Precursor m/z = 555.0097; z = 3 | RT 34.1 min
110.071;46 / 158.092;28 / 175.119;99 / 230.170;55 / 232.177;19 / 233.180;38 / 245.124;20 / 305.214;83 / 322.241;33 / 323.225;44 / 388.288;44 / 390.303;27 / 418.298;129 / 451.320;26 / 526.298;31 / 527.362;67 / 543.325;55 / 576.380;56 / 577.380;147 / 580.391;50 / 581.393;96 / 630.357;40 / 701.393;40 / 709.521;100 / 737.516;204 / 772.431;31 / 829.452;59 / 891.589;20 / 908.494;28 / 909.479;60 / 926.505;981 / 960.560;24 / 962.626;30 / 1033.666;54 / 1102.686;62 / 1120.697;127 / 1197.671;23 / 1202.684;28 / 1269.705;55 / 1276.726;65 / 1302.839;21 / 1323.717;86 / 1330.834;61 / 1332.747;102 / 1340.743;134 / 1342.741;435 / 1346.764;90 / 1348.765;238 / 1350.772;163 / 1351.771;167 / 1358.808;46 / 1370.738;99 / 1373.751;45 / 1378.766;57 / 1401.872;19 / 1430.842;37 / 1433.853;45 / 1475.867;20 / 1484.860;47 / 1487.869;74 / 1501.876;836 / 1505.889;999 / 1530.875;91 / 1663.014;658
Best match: (+304.21)-K(+304.21)PGAASPLASR (99%)
Monoisotopic mass: 1662.0074 Da; Precursor error: -0.1 ppm; Intensity explained: 37%; Source protein: Protocadherin gamma-C3 (Pcdhgc3, I6LBX8); Position in protein: 775-785; Protein's organism: Rattus norvegicus; Order taken from the database: P7-L8
What each peak is:
158.09 y1-17
175.12 y1
245.12 y2-17
305.21 whole tag
526.30 y5-17
543.33 y5
630.36 y6
701.39 y7
709.52 a1
737.52 b1
772.43 y8
829.45 y9
891.59 b3
908.49 y10-18
909.48 y10-17
926.51 y10
962.63 b4
1033.67 b5
1102.69 b6-18
1120.70 b6
1302.84 a8
1330.83 b8
1401.87 b9
1663.01 precursor

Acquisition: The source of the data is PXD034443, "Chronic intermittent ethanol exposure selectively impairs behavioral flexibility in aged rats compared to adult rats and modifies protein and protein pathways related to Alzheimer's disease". Organism(s): Rattus norvegicus. Conditions of this sample: material: hippocampus; time: aged (70 weeks old at start); tmt mix: ethanol gavage and water gavage rats; fraction: 16. Digest: trypsin. Run on Q Exactive HF.